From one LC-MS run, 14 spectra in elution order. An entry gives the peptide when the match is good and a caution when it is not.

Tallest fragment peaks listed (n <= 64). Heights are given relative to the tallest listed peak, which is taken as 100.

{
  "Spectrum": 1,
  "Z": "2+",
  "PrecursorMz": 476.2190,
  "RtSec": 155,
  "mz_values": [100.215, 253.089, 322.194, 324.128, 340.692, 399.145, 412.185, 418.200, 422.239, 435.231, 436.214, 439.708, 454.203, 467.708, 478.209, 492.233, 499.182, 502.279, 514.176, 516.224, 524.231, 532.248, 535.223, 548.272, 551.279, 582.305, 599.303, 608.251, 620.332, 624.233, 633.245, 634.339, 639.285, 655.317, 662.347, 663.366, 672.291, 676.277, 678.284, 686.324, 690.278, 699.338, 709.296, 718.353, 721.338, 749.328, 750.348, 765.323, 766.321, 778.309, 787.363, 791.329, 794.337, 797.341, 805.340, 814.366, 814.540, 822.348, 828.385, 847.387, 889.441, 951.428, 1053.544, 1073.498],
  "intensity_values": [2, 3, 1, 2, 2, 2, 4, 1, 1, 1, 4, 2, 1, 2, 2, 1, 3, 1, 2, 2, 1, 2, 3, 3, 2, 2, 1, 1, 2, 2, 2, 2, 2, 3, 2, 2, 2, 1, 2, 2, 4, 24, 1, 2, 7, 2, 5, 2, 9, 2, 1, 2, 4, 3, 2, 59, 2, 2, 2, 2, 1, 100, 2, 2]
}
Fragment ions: no assignments
Best hit: unknown

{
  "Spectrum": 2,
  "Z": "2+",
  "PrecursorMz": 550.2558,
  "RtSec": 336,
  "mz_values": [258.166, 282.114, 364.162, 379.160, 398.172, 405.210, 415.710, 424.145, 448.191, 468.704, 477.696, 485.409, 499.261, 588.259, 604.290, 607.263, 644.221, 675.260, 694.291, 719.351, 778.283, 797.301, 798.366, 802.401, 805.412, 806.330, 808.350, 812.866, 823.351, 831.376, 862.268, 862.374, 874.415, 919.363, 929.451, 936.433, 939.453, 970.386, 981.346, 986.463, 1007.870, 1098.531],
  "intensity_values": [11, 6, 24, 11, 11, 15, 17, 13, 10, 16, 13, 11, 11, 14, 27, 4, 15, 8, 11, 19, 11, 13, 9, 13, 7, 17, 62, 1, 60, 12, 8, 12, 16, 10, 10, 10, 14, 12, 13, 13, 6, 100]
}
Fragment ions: 364.162: y3+, 823.351: y7+, 936.433: y8+, 405.210: b3+, 448.191: y4-NH3+, 806.330: y7-NH3+
Best hit: YIQTETGC[+57.0215]K (medium, 70%)

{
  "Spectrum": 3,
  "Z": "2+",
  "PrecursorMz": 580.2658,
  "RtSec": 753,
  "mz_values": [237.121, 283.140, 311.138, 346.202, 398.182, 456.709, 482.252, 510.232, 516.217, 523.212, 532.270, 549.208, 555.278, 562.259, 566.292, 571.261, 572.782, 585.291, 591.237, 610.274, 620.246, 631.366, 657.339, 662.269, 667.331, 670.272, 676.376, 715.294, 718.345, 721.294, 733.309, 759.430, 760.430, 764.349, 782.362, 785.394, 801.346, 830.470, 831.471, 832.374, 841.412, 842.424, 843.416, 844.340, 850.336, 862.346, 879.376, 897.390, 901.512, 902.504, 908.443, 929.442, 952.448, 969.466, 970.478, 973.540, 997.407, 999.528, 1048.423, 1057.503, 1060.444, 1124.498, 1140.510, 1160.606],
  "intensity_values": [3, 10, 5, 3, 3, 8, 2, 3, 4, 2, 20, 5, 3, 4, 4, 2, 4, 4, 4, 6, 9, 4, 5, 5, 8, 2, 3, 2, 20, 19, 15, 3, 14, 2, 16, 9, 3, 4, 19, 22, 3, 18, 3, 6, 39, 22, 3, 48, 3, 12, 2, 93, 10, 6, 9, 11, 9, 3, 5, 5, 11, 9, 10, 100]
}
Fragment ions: 346.202: y3+, 532.270: y5+, 718.345: y6+, 929.442: y8+, 456.709: y8-NH3++, 610.274: b5-H2O+, 571.261: prec-H2O++, 398.182: int PNW
Best hit: ETPNWGEQAK (low, 40%)

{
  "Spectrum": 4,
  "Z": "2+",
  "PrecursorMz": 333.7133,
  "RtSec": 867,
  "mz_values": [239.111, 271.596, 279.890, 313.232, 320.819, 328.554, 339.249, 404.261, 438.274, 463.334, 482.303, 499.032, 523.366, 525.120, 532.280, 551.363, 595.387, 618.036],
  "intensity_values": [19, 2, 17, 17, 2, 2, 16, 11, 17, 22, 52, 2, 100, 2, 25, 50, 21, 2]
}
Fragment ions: no assignments
Best hit: unassigned

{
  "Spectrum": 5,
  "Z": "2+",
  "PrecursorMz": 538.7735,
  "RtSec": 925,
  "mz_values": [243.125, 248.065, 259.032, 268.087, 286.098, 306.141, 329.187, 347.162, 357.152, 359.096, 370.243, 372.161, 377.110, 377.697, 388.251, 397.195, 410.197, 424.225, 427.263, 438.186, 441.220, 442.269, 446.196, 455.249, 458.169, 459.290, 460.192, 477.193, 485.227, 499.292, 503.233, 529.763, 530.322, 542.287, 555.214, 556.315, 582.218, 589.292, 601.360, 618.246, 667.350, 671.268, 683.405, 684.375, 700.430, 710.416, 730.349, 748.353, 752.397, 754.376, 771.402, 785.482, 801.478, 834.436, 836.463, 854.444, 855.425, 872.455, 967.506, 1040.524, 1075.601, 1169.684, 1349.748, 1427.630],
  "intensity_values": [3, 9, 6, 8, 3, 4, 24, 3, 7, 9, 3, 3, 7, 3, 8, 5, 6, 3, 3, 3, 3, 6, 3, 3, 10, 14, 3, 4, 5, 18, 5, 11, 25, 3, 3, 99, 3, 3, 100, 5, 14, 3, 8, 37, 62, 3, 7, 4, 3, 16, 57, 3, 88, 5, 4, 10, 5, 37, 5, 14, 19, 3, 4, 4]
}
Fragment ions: no assignments
Best hit: no confident match

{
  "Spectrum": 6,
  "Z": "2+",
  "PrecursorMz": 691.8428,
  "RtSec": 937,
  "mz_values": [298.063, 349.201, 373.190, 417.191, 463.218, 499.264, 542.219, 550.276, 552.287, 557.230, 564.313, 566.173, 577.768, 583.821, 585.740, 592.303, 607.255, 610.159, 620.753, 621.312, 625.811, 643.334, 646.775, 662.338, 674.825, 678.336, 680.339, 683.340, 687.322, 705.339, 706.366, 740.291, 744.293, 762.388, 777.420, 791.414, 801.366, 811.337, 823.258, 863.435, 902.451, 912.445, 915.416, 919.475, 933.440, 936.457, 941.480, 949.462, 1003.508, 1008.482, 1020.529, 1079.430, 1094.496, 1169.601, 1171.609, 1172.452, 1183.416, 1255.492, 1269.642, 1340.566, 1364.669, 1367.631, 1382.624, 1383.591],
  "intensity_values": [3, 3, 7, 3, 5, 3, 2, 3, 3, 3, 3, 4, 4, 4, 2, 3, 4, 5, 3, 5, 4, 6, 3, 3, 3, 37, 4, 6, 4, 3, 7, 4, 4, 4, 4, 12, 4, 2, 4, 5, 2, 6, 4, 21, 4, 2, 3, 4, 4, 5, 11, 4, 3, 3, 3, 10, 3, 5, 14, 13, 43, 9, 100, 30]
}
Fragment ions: 349.201: y3+, 550.276: y5+, 621.312: y6+, 678.336: y7+, 791.414: y8+, 919.475: y9+, 1020.529: y10+, 705.339: b7+, 902.451: y9-NH3+, 1003.508: y10-NH3+, 625.811: y12-H2O++, 683.340: prec-NH3++
Best hit: GGTFTQLGASNTTK (fairly high, 90%)
Protein: Nop domain-containing protein (PDIGIT_LOCUS1085, A0A9W4U3F0)

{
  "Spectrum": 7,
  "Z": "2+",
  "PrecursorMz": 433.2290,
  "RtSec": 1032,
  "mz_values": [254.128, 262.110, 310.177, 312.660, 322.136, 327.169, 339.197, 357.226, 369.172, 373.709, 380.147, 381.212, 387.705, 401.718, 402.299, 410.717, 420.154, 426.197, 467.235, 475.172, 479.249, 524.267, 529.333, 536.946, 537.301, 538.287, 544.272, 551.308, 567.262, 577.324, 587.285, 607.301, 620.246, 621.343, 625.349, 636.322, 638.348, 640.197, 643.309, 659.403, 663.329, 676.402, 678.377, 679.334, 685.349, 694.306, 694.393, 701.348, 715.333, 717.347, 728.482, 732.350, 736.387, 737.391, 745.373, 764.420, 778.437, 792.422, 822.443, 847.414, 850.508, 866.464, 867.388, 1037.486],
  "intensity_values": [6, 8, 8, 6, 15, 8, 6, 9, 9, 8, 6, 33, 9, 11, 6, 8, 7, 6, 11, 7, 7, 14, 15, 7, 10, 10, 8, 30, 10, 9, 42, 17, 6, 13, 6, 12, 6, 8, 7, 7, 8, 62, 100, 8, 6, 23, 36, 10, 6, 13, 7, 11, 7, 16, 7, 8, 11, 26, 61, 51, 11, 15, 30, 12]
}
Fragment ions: 310.177: y2+, 381.212: y3+, 551.308: y5+, 737.391: y6+, 467.235: b4-H2O+, 538.287: b5-H2O+, 701.348: b6-H2O+
Best hit: QWAVAYK (low, 45%)

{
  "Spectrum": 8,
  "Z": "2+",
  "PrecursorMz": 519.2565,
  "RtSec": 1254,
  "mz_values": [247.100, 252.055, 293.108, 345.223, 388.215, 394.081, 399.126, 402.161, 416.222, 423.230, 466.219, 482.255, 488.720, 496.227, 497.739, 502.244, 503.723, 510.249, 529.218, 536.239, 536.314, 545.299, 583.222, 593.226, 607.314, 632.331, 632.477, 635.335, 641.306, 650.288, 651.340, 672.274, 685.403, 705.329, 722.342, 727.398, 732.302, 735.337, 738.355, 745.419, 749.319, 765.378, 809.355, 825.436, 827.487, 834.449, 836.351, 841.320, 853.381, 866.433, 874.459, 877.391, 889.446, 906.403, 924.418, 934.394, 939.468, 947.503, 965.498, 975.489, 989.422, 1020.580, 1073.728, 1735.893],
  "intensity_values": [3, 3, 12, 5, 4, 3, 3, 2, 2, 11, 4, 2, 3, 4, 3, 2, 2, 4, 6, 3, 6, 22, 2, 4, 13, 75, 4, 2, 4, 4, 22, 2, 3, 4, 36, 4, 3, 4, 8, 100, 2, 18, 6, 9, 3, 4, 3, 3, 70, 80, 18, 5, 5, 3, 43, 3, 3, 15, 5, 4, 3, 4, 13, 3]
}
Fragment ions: 345.223: y3+, 545.299: y5+, 632.331: y6+, 745.419: y7+, 874.459: y8+, 293.108: b2+, 727.398: y7-H2O+, 510.249: prec-H2O++
Best hit: YEISAEGIR (medium, 70%)

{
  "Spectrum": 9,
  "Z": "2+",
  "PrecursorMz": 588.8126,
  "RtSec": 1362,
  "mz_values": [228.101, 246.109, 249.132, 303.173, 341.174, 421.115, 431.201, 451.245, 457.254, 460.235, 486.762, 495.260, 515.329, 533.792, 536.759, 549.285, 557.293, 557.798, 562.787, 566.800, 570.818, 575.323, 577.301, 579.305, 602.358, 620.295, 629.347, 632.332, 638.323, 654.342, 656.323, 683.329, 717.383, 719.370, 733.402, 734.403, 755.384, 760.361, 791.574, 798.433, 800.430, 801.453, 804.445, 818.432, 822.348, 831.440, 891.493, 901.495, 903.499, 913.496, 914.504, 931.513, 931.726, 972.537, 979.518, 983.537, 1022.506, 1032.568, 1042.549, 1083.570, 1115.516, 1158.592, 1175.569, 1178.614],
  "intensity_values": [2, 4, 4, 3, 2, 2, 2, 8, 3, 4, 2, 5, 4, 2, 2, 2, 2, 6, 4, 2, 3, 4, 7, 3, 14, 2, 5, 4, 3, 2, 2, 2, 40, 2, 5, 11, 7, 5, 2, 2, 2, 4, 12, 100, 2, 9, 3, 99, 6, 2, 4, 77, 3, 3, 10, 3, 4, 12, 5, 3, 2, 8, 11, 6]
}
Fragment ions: no assignments
Best hit: not identified

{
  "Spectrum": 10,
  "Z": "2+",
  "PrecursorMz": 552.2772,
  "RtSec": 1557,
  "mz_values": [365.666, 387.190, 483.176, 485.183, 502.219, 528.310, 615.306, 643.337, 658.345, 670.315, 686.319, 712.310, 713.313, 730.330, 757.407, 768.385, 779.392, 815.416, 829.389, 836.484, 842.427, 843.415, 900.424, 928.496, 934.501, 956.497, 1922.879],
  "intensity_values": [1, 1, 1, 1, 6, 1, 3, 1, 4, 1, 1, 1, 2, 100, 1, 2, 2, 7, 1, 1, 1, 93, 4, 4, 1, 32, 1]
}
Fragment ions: 387.190: b3+, 502.219: b4+, 615.306: b5+, 730.330: b6+, 365.666: b6++, 843.415: b7+, 956.497: b8+, 712.310: b6-H2O+, 713.313: b6-NH3+, 815.416: a7+, 928.496: a8+
Best hit: RTEDLDIIE (fairly high, 85%)
Protein: diacylglycerol O-acyltransferase (PDIGIT_LOCUS15080, A0A9W4UTF1)

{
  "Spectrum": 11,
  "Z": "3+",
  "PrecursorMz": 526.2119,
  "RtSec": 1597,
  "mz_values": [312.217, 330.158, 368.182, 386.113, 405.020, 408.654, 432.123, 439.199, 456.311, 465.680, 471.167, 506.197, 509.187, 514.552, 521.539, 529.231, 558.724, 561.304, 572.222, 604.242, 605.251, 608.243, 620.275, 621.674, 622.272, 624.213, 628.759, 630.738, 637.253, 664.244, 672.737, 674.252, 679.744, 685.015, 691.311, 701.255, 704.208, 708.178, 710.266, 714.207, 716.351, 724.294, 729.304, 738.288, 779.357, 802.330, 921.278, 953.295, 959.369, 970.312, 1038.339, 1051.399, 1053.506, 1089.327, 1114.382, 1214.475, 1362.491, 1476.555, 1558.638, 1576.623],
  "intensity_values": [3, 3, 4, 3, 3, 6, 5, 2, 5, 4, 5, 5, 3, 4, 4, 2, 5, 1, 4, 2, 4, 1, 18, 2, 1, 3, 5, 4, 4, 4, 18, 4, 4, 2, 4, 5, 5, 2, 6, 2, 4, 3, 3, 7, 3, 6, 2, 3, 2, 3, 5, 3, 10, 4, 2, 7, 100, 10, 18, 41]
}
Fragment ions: no assignments
Best hit: unidentified

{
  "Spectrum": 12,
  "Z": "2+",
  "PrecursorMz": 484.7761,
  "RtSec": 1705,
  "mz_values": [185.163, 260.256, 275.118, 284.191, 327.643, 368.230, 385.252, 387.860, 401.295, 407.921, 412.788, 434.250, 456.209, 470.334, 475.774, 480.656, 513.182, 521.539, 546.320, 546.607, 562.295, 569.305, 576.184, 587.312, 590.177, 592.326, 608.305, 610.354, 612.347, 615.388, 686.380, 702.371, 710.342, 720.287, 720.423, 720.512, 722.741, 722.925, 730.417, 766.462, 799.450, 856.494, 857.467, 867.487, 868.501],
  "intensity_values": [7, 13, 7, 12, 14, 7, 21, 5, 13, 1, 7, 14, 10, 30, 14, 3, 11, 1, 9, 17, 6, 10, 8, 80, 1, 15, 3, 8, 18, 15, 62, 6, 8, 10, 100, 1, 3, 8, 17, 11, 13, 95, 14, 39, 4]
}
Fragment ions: no assignments
Best hit: no peptide assigned

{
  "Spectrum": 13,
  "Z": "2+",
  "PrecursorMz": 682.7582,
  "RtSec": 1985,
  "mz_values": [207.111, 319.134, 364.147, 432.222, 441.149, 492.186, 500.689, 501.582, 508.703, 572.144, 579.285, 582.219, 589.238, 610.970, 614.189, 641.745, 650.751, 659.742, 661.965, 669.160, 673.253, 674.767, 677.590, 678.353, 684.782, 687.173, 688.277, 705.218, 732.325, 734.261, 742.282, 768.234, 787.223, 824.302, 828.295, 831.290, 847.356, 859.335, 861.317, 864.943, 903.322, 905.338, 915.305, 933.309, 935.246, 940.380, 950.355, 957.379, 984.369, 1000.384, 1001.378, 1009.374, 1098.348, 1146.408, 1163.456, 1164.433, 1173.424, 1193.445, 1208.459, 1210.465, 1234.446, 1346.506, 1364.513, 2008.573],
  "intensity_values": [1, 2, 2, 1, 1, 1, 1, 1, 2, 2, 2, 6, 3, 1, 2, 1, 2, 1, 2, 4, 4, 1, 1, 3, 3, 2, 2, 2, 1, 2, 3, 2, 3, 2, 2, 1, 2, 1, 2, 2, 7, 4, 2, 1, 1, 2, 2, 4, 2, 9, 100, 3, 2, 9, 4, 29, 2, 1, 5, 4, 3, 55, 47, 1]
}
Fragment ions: no assignments
Best hit: not identified

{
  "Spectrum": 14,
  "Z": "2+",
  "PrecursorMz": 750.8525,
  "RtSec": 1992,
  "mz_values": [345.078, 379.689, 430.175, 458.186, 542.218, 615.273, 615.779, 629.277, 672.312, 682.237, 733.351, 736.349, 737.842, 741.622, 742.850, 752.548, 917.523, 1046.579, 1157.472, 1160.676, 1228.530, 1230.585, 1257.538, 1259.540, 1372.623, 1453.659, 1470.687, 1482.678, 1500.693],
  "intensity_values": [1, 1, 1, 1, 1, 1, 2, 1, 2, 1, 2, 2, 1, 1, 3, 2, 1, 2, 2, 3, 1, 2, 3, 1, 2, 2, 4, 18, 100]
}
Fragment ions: no assignments
Best hit: no confident match

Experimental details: Organism(s): Periconia digitata. Proteomic data were generated to support genome annotation of the fungus Periconia digitata, grown in several liquid media. Mycelium proteins were extracted sequentially with different buffers and analysed by LC-MS/MS. Sample details: strain: Y3 (CNCM I-4278); material: mycelium. Enzyme: trypsin. Recorded on timsTOF Pro.